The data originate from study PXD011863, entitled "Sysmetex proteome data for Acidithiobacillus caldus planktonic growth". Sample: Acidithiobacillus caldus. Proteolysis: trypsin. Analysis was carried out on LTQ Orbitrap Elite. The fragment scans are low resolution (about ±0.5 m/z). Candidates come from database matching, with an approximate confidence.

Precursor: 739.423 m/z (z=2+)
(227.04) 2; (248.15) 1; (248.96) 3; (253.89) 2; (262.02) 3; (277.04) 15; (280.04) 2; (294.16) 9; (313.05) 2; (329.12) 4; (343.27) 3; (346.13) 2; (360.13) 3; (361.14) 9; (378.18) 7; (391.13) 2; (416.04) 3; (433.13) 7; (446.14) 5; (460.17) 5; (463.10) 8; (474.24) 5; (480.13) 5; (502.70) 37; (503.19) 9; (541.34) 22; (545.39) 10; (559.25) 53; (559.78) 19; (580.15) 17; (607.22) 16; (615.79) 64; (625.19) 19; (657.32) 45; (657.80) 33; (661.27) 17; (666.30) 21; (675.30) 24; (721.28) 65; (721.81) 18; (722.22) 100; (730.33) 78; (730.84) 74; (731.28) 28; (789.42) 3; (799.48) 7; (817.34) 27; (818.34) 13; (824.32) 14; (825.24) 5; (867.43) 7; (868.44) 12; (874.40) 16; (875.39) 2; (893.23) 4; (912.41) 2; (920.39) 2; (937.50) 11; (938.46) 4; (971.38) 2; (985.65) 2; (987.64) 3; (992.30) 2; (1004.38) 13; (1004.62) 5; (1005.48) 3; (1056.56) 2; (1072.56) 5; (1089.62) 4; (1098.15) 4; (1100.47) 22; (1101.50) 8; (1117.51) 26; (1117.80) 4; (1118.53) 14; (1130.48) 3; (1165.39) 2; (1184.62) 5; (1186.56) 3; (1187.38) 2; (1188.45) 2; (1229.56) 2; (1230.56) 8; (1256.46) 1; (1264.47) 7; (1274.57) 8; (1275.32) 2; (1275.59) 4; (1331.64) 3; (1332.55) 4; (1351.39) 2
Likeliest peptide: HRQAFLNHILTK
Conf.: high
Modifications: none
Chemical formula: C67H108N22O16
Theoretical neutral mass: 1476.8314 Da
Intensity explained: 34%
Bonds covered: 7 of 11
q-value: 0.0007
From protein: Large ribosomal subunit protein bL35 (rpmI, A0A1E7YX26)
Precursor neutral mass: 1476.831 Da
Residues the ladder does not order: H1-R2, Q3-A4, F5-N7
Assignments: 248.15 -> y2, 277.04 -> b2-NH3, 294.16 -> b2, 343.27 -> y3-H2O, 361.14 -> y3, 474.24 -> y4, 502.70 -> b8 2+, 559.25 -> b9 2+, 615.79 -> b10 2+, 666.30 -> b11 2+, 730.33 -> precursor-H2O 2+, 867.43 -> b7, 985.65 -> y8, 987.64 -> b8-NH3, 1004.38 -> b8, 1089.62 -> a9, 1100.47 -> b9-NH3, 1101.50 -> b9-NH3 M+1, 1117.51 -> b9, 1184.62 -> y10, 1230.56 -> b10, 1331.64 -> b11